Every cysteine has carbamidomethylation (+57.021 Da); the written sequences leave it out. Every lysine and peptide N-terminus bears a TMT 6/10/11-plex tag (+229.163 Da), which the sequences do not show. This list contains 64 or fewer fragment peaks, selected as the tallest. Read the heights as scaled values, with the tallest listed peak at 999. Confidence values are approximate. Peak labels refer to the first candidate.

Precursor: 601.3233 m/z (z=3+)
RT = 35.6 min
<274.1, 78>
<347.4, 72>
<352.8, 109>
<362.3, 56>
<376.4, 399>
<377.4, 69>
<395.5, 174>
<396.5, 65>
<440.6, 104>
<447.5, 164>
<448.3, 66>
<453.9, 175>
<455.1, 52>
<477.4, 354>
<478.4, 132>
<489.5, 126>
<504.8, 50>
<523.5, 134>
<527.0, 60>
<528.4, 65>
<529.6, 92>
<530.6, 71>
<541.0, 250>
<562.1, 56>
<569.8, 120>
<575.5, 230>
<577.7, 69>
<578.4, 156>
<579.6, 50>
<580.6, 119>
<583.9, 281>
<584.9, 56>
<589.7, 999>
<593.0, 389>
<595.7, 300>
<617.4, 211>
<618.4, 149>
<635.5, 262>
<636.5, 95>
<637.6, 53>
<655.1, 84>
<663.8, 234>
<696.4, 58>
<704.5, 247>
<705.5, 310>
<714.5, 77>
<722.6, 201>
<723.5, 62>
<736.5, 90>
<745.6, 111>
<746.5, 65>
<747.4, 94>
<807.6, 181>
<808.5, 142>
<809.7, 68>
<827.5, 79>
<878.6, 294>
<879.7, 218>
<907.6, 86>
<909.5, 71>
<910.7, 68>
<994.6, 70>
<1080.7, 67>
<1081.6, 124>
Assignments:
y1	376.4
y2	477.4
y3	578.4
y4	635.5
y5	722.6
y12++	705.5
b4	736.5
b5	807.6
b6	878.6
b8	1080.7
b8++	541.0
b11++	663.8
y5-H2O	704.5
y7-NH3	907.6
y7-H2O++	453.9
y8-H2O++	489.5
b9-H2O++ or y10-H2O++	575.5
precursor-H2O+++	595.7
y1 isotope	377.4
y2 isotope	478.4
y3 isotope	579.6
y4 isotope	636.5
y5 isotope	723.5
Potential peptides:
1. YEITAAN[+0.9840]SSGTTK, probability 75%
Precursor neutral mass: 1800.948 Da

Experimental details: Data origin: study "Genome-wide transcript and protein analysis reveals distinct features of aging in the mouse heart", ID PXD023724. The origin of the sample is Mus musculus. Sample conditions: strain: Diversity Outbred; material: heart; mixed in run: 10 mice of ages 6, 12 and 18 months, both sexes. Digestion enzyme: trypsin. For these measurements the instrument was Orbitrap Fusion and fragmentation was done by CID. MS2 resolution: low (0.5 m/z tolerance).